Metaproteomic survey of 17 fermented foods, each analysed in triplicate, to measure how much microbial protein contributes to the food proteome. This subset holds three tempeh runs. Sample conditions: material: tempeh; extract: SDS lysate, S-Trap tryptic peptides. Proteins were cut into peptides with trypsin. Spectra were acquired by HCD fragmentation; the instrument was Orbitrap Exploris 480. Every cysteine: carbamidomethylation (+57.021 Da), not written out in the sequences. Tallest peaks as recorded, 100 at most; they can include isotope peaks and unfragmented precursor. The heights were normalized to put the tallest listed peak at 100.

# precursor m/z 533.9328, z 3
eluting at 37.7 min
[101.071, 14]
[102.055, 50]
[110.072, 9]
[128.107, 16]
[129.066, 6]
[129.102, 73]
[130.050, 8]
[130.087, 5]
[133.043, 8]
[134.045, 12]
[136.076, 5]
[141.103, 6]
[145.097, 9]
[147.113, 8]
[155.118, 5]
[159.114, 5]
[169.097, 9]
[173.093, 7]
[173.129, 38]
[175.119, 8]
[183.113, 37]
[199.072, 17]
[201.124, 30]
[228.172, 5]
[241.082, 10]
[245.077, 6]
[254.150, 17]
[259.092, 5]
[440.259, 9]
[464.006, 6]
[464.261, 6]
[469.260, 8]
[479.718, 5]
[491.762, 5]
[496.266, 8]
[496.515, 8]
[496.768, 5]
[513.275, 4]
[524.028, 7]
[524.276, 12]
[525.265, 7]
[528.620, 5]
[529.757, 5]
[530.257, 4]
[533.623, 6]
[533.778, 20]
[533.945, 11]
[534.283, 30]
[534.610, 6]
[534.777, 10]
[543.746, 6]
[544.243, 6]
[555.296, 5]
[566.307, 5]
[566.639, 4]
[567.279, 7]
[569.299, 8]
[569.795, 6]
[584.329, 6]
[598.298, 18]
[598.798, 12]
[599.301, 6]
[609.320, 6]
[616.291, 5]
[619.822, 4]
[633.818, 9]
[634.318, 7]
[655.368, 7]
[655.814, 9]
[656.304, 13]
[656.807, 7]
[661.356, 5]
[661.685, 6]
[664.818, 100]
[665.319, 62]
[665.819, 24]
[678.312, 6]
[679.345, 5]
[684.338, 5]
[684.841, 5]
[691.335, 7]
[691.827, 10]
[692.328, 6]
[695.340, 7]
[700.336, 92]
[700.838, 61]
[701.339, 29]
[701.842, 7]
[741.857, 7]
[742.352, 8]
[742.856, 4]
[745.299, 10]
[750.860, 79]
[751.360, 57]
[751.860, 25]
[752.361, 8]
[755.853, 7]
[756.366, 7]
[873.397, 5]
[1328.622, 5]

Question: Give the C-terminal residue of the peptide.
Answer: Aspartate [D].

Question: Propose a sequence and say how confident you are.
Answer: VTAPAMRKPQQEED - very strong

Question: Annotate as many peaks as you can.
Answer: 664.818 y11(2+), 700.336 y12(2+), 750.860 y13(2+), 665.319 y11(2+)+i, 700.838 y12(2+)+i, 751.360 y13(2+)+i, 102.055 immonium E, 173.129 a2, 183.113 b2-18, 201.124 b2, 701.339 y12(2+)+2i, 751.860 y13(2+)+2i, 665.819 y11(2+)+2i, 254.150 b3-18, 101.071 immonium Q, 656.304 y11-17(2+), 134.045 y1, 691.827 y12-17(2+), 745.299 y6, 241.082 internal EE-18, 145.097 internal TA-28, 169.097 internal AP, 655.814 y11-18(2+), 752.361 y13(2+)+3i, 742.352 y13-17(2+), 691.335 y12-18(2+), 701.842 y12(2+)+3i, 656.807 y11-17(2+)+i, 741.857 y13-18(2+), 173.093 internal TA, 245.077 y2-18, 141.103 internal AP-28, 692.328 y12-17(2+)+i, 616.291 y10(2+), 259.092 internal EE, 1328.622 y11, 873.397 y7, 742.856 y13-17(2+)+i

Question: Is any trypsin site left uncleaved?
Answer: It contains 1, located after R7.

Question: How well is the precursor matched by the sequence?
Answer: The computed m/z is 533.9314; the error is therefore +2.7 ppm.

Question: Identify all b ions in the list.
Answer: b2.